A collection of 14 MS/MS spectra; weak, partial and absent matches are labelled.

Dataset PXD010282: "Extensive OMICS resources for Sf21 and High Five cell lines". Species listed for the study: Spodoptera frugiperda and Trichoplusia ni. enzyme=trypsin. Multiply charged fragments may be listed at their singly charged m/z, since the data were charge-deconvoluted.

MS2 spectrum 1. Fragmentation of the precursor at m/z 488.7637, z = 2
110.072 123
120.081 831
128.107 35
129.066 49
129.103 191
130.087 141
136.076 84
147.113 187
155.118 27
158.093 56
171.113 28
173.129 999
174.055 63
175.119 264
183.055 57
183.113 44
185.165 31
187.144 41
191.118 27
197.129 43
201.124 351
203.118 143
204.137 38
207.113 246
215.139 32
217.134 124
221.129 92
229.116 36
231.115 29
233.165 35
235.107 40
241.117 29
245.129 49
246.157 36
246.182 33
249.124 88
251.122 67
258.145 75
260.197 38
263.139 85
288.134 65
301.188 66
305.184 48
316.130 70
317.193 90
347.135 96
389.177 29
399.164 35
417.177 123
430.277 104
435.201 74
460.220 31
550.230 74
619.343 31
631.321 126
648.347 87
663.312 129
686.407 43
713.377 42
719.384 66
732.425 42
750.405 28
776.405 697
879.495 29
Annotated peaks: a2 = 173.129; y7 = 776.405; b2 = 201.124; y1 = 175.119; y5-NH3 = 631.321; y4 = 430.277; internal GAW(+31.99) = 347.135; y3 = 317.193; y5 = 648.347; b3 = 258.145; y6 = 719.384; y1-NH3 = 158.093; internal GA = 129.066; b2-H2O = 183.113; y2 = 246.157; internal LGAW(+31.99) = 460.220; internal LG = 171.113
Putative peptide: SLGAW(+31.99)LAAR
Conf.: 0.90
Modified residues: dioxidation on W5

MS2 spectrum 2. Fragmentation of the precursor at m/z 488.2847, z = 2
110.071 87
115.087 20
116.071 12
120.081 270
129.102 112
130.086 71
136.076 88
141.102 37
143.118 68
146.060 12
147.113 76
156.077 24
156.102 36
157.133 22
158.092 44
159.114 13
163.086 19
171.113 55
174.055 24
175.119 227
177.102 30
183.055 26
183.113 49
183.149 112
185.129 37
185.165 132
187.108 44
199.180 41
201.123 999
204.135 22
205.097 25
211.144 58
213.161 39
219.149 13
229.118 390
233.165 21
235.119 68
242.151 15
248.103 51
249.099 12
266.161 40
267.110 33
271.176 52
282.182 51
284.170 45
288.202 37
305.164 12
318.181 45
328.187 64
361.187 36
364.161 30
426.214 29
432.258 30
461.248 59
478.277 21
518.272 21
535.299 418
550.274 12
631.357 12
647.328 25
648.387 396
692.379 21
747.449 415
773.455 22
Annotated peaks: a2 = 201.123; y4 = 535.299; y6 = 747.449; y5 = 648.387; b2 = 229.118; y1 = 175.119; internal IV-CO = 185.165; internal LG-CO = 143.118; b3 = 328.187; y3-NH3 = 461.248; internal LG = 171.113; y2-NH3 = 271.176; internal GW(+3.99) = 248.103; y1-NH3 = 158.092; internal IV = 213.161; y2 = 288.202; internal LGW(+3.99) = 361.187; y4-NH3 = 518.272; y3 = 478.277; y5-NH3 = 631.357
Putative peptide: DIVLGW(+3.99)LR
Conf.: 0.90
Modified residues: oxidation to kynurenine on W6

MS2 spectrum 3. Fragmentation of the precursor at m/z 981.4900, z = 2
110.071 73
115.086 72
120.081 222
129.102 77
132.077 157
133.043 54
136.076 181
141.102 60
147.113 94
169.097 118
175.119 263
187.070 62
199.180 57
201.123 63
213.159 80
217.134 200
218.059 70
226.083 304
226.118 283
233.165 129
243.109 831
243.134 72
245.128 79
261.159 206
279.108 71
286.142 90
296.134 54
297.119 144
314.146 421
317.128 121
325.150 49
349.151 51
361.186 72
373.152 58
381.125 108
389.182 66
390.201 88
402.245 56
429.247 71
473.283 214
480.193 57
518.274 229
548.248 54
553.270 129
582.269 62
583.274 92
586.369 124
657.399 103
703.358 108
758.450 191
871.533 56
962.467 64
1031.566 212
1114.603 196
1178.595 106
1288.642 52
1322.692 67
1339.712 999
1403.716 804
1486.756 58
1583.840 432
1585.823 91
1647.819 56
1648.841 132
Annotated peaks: y12-CH4SO = 1339.712; b2 = 243.109; y12 = 1403.716; y14-CH4SO = 1583.840; b3 = 314.146; b2-NH3 = 226.083; internal PQ = 226.118; y1 = 175.119; immonium F = 120.081; y4 = 473.283; y9 = 1031.566; internal PF-CO = 217.134; y10-CH4SO = 1114.603; y7 = 758.450; b3-NH3 = 297.119; y5 = 586.369; internal AP = 169.097; y10 = 1178.595; y6 = 657.399; internal PF = 245.128; internal AP-CO = 141.102; internal PQM(+15.99) = 373.152; y8 = 871.533; y3 = 402.245; y14 = 1647.819; b3-H2O = 296.134; immonium C(cam) = 133.043; y11-H2O = 1288.642
Putative peptide: NQAPFPQM(+15.99)C(+57.02)LTAIANLR via the M+1 peak
Conf.: 0.99
Modified residues: oxidation on M8 and carbamidomethylation on C9

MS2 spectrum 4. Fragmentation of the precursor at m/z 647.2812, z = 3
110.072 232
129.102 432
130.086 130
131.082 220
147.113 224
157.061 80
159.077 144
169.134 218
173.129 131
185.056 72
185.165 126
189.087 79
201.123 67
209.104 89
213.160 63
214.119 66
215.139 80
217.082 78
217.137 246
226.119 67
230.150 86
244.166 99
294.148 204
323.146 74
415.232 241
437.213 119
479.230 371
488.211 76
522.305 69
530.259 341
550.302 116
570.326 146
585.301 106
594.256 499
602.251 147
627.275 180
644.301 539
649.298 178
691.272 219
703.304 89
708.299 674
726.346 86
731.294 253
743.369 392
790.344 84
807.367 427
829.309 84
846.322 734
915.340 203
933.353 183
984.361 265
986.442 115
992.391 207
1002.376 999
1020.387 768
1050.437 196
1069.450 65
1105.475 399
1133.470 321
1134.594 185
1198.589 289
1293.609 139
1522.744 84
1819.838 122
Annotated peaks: b9-H2O = 1002.376; b9 = 1020.387; b7 = 846.322; y6 = 708.299; y6-CH4SO = 644.301; y5 = 594.256; y1-H2O = 129.102; y7 = 807.367; a10 = 1105.475; y7-CH4SO = 743.369; y4 = 479.230; y5-CH4SO = 530.259; b10 = 1133.470; b6 = 731.294; y4-CH4SO = 415.232; y1 = 147.113; y6-NH3 = 691.272; a9 = 992.391; y2 = 294.148; b8-H2O = 915.340; b8 = 933.353; b5 = 602.251; internal SI-CO = 173.129; y1-NH3 = 130.086; internal IV-CO = 185.165; a6 = 703.304; y2-CH4SO = 230.150; y7-NH3 = 790.344; a2 = 189.087; b2 = 217.082; b4 = 488.211; internal SI = 201.123; internal VN = 214.119; internal IV = 213.160
Putative peptide: SERDNEDSSIVNN(+0.98)GQM(+15.99)K
Conf.: 0.99
Modified residues: deamidation on N13 and oxidation on M16

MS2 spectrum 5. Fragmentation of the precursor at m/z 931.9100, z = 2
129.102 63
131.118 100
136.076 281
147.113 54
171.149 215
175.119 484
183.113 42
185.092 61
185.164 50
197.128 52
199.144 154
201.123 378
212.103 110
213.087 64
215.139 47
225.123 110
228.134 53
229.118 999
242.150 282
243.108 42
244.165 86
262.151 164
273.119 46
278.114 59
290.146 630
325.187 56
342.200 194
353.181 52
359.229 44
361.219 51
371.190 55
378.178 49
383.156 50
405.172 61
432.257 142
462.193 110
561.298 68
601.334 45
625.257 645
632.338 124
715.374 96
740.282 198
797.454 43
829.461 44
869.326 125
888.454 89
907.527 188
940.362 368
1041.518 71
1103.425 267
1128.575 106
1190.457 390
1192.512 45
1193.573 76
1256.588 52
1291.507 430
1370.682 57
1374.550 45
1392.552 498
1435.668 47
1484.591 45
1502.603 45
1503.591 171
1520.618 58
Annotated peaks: b2 = 229.118; y5 = 625.257; y2 = 290.146; y12 = 1392.552; y1 = 175.119; y11 = 1291.507; y10 = 1190.457; a2 = 201.123; y8 = 940.362; internal IQ = 242.150; immonium Y = 136.076; y9 = 1103.425; y6 = 740.282; b3 = 342.200; y13-NH3 = 1503.591; y7 = 869.326; y4 = 462.193; y3 = 405.172; y13 = 1520.618; internal EIQ = 371.190; internal EIQ-H2O = 353.181; y2-NH3 = 273.119; y13-H2O = 1502.603; y12-H2O = 1374.550
Putative peptide: VEIQTTSYAEDYGDDR via the M+1 peak
Conf.: 0.99
Modified residues: none

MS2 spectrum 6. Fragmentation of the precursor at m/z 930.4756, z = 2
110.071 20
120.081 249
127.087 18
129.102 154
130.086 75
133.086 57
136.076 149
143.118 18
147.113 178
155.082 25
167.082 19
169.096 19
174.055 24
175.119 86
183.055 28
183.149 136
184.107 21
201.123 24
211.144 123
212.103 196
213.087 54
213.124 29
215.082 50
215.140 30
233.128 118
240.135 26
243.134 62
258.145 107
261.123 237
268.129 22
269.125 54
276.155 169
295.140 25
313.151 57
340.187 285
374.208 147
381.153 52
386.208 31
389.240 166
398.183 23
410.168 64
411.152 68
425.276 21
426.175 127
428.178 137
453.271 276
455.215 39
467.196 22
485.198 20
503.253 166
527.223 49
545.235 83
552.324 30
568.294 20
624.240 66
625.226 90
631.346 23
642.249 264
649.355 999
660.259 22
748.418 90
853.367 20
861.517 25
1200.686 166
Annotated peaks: y5 = 649.355; internal PLE = 340.187; internal PLEL = 453.271; b6-H2O = 642.249; immonium F = 120.081; internal PY = 261.123; internal PN = 212.103; y1 = 147.113; y2 = 276.155; y3 = 389.240; y10 = 1200.686; internal PYLE = 503.253; y1-H2O = 129.102; immonium Y = 136.076; internal PYL = 374.208; internal PNTD = 428.178; internal PL-CO = 183.149; b4-H2O = 426.175; internal PL = 211.144; internal PY-CO = 233.128; y2-H2O = 258.145; y6 = 748.418; b5 = 545.235; y1-NH3 = 130.086; internal LE = 243.134; internal PNT = 313.151; internal GPN = 269.125; internal DP = 213.087; b2-H2O = 215.082; b5-H2O = 527.223; internal DPLE = 455.215; internal LE-CO = 215.140; y9++ = 552.324; internal PNT-H2O = 295.140; internal GP = 155.082; y5-H2O = 631.346; b6 = 660.259; internal PN-CO = 184.107; b8-NH3 = 853.367; internal GP-CO = 127.087
Putative peptide: (+27.99)-FGPNTDPLELVPYLEK
Conf.: 0.80
Runners-up: other 0.20

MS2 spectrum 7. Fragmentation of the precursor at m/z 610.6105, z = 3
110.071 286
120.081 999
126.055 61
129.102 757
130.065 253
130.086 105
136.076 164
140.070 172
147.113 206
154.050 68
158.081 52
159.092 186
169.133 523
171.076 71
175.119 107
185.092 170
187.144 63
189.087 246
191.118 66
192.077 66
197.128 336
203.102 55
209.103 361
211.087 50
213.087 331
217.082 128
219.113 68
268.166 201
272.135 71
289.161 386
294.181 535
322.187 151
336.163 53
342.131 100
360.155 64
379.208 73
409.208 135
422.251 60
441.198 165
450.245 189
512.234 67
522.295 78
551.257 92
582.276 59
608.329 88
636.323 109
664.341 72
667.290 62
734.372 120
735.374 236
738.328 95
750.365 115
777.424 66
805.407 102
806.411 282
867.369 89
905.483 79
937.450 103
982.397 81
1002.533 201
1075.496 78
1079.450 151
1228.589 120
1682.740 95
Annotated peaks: immonium F = 120.081; y1-H2O = 129.102; y2 = 294.181; b2 = 209.103; immonium H = 110.071; y1 = 147.113; b5 = 450.245; immonium W = 159.092; y9 = 1079.450; b3 = 322.187; y3 = 409.208; b7 = 750.365; b6 = 636.323; y1-NH3 = 130.086; internal PDE = 342.131; y6 = 738.328; y7 = 867.369; a6 = 608.329; y8 = 982.397; b4 = 379.208; y5 = 667.290; a5 = 422.251
Putative peptide: AHIGAWNPDEAEEDFK via the M+1 peak
Conf.: 0.99
Modified residues: none

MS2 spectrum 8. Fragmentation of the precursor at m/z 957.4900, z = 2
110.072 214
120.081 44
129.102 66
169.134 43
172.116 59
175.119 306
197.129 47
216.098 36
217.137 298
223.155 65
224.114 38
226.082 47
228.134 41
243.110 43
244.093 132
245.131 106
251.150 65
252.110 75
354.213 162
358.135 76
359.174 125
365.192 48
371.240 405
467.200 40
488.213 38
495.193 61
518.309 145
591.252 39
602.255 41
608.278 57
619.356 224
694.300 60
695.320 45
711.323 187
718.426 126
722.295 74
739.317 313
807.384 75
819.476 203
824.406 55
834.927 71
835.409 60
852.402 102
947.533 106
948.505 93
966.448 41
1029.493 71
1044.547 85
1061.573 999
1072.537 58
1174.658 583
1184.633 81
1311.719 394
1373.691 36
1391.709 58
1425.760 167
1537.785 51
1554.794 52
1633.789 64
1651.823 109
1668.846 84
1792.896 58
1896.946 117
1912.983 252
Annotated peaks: y9 = 1061.573; y10 = 1174.658; y3 = 371.240; y11 = 1311.719; b6 = 739.317; y1 = 175.119; a2 = 217.137; y5 = 619.356; immonium H = 110.072; y7 = 819.476; a6 = 711.323; y12 = 1425.760; y3-NH3 = 354.213; y4 = 518.309; internal NE = 244.093; y6 = 718.426; b3 = 359.174; y14-NH3 = 1651.823; b2 = 245.131; y8 = 947.533; b7 = 852.402; y9-NH3 = 1044.547; y14 = 1668.846; internal NEN = 358.135; internal NH = 252.110; b6-NH3 = 722.295; y14++ = 834.927; internal HI = 251.150; internal HI-CO = 223.155; internal NENH = 495.193; a7 = 824.406; y13 = 1554.794; y13-NH3 = 1537.785; internal NHI = 365.192; internal PV = 197.129; internal NE-H2O = 226.082; immonium F = 120.081; internal PV-CO = 169.134; internal NQ = 243.110; internal IN = 228.134; b5 = 602.255; b8 = 966.448; b4 = 488.213; internal NH-CO = 224.114; internal NE-CO = 216.098
Putative peptide: MINENHINQTVTFPVR via the M+1 peak
Conf.: 0.99
Modified residues: none

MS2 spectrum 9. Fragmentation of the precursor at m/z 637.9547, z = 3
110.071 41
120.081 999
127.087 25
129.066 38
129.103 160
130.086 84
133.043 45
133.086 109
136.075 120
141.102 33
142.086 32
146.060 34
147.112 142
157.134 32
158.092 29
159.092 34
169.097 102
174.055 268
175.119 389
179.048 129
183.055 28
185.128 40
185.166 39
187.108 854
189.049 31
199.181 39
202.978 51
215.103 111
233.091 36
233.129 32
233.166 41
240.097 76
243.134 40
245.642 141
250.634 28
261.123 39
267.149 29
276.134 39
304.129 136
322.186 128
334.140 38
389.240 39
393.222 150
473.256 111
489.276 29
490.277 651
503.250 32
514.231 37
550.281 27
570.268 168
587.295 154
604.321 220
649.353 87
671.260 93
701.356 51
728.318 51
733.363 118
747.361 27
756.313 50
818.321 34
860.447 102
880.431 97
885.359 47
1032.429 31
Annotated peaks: immonium F = 120.081; a2 = 187.108; y4 = 490.277; y1 = 175.119; y5 = 604.321; y5-NH3 = 587.295; y3 = 393.222; y4++ = 245.642; y2 = 322.186; y6 = 733.363; b2 = 215.103; y4-NH3 = 473.256; internal PA = 169.097; y7 = 880.431; a6 = 728.318; b6 = 756.313; b7 = 885.359; internal IE = 243.134; internal QF = 276.134; internal PA-CO = 141.102; b8 = 1032.429; y1-NH3 = 158.092
Putative peptide: DVEQFIEFFENPAFR plus an aluminium ion in place of three protons (+23.958 Da), site not determined
Conf.: 0.90

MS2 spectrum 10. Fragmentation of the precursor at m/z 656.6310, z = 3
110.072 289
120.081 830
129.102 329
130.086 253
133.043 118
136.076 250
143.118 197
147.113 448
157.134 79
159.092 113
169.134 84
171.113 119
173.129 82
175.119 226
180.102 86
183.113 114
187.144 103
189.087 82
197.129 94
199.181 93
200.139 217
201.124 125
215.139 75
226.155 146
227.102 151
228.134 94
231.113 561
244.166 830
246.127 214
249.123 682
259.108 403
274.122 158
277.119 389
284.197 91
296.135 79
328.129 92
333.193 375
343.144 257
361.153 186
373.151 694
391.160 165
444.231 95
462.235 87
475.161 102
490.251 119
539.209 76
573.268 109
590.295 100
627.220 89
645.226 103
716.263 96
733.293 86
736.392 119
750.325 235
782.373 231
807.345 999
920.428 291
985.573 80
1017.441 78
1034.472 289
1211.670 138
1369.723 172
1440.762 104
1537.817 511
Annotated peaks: immonium F = 120.081; y2 = 244.166; y1 = 147.113; y1-H2O = 129.102; immonium H = 110.072; y1-NH3 = 130.086; y6 = 782.373; y2-H2O = 226.155; b6 = 645.226; b7 = 716.263; b6-H2O = 627.220; y3++ = 180.102; b3 = 296.135
Putative peptide: SAHN(+0.98)SM(+15.99)AQQTIFEFDPK
Conf.: 0.85
Runners-up: other 0.15
Modified residues: deamidation on N4 and oxidation on M6

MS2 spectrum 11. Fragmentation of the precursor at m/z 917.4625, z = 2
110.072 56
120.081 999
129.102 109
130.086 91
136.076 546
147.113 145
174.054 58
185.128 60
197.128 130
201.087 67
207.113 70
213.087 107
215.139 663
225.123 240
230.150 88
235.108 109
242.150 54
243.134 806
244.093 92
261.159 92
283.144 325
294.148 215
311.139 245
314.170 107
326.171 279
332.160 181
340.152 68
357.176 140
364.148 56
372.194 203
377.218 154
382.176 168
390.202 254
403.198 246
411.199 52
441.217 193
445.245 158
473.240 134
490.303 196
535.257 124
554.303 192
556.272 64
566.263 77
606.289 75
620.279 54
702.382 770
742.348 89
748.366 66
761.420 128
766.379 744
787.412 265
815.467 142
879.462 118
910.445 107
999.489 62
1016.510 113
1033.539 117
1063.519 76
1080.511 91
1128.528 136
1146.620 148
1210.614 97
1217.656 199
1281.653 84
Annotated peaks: immonium F = 120.081; b2 = 243.134; y6-CH4SO = 702.382; y6 = 766.379; a2 = 215.139; immonium Y = 136.076; internal FY-CO = 283.144; internal IPD = 326.171; b3 = 390.202; internal ALW(+31.99) = 403.198; internal FY = 311.139; b2-H2O = 225.123; y2 = 294.148; b3-H2O = 372.194; y10-CH4SO = 1217.656; y4-CH4SO = 490.303; y3 = 441.217; y4 = 554.303; internal LW(+31.99) = 332.160; internal FYA = 382.176; internal LW(+31.99)I = 445.245; y3-CH4SO = 377.218; y9-CH4SO = 1146.620; y1 = 147.113; y7-CH4SO = 815.467; internal PDLF = 473.240; b4-H2O = 535.257; y7 = 879.462; y8-CH4SO = 1033.539; internal YA = 235.108; y1-H2O = 129.102; internal PD = 213.087; y9 = 1210.614; internal LF = 261.159; y8-NH3 = 1080.511; y1-NH3 = 130.086; y2-CH4SO = 230.150; y10 = 1281.653; internal YALW(+31.99) = 566.263; b5-H2O = 606.289; internal YA-CO = 207.113; y6-H2O = 748.366; internal AL = 185.128
Putative peptide: ELFYALW(+31.99)IPDLFM(+15.99)K
Conf.: 0.90
Modified residues: dioxidation on W7 and oxidation on M13

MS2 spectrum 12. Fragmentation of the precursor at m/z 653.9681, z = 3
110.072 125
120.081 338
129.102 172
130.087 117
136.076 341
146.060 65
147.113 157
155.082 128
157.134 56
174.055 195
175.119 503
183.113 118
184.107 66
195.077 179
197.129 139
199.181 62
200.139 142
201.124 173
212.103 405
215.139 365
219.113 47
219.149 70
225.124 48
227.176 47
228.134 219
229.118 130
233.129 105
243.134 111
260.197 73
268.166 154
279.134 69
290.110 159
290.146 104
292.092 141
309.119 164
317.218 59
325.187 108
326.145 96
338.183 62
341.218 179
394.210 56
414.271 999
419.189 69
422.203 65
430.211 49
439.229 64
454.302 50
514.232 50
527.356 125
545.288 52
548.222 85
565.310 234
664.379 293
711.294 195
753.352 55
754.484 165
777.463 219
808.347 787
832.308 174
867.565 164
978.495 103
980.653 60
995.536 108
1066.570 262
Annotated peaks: y6 = 808.347; y1 = 175.119; immonium Y = 136.076; immonium F = 120.081; y5 = 711.294; a2 = 201.124; internal AVP = 268.166; b2 = 229.118; y2 = 290.146; y3 = 419.189
Putative peptide: LDLTAPEFAAVPYEEDR, carrying an aluminium ion in place of three protons (+23.958 Da) at an undetermined site
Conf.: 0.40
Runners-up: other 0.60

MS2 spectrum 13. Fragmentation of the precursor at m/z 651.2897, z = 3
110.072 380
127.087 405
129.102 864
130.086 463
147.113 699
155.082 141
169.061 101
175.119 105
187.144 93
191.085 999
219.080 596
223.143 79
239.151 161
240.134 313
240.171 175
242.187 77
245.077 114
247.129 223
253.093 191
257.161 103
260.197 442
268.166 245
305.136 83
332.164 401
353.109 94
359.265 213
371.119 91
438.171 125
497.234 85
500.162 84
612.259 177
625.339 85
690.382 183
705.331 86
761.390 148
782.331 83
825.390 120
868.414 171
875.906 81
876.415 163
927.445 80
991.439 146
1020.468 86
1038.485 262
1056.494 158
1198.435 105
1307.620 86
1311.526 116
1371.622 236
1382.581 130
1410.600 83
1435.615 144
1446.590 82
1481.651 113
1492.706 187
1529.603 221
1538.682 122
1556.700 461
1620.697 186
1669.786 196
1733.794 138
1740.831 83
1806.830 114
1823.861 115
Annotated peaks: a2 = 191.085; y1-H2O = 129.102; y1 = 147.113; b2 = 219.080; y1-NH3 = 130.086; y2 = 260.197; b3 = 332.164; immonium H = 110.072; b3-CH4SO = 268.166; b14-CH4SO = 1529.603; y3 = 359.265; y14 = 1620.697; y12 = 1435.615; b2-CH4SO = 155.082; y15 = 1733.794; internal GQHD = 438.171; y7 = 825.390; b7-CH4SO = 705.331; y2-H2O = 242.187
Putative peptide: M(+15.99)AIGQHDKDDGMM(+31.99)DVLK
Conf.: 0.45
Runners-up: M(+15.99)AIGQHDKDDGM(+31.99)MDVLK 0.40

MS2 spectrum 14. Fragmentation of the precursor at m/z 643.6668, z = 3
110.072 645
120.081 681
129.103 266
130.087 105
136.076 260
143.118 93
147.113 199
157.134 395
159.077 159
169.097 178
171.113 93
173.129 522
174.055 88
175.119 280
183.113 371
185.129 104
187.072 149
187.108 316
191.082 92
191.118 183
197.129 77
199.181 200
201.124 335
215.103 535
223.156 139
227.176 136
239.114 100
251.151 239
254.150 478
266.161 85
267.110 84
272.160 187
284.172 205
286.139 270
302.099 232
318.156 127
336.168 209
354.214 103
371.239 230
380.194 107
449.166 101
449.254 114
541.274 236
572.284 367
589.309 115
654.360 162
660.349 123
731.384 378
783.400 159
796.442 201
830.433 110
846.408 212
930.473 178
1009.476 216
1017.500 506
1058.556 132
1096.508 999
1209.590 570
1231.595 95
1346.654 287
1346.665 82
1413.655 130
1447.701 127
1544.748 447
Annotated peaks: y9 = 1096.508; immonium H = 110.072; y10 = 1209.590; a2 = 173.129; b3-H2O = 254.150; y13 = 1544.748; internal AL-CO = 157.134; y6 = 731.384; b2-H2O = 183.113; y4-NH3 = 572.284; b2 = 201.124; y11 = 1346.654; y1 = 175.119; immonium Y = 136.076; internal HL = 251.151; y3 = 371.239; y8 = 1009.476; y7 = 846.408; internal PTH = 336.168; b3 = 272.160; internal SA = 159.077; internal DA = 187.072; internal HL-CO = 223.156; y12 = 1447.701; internal PTH-H2O = 318.156; y5 = 660.349; y4 = 589.309; internal LPTH = 449.254; internal AL = 185.129; y3-NH3 = 354.214; internal TH = 239.114; internal PV = 197.129
Putative peptide: ISALPTHLSYDAAW(+31.99)PVR
Conf.: 0.90
Modified residues: dioxidation on W14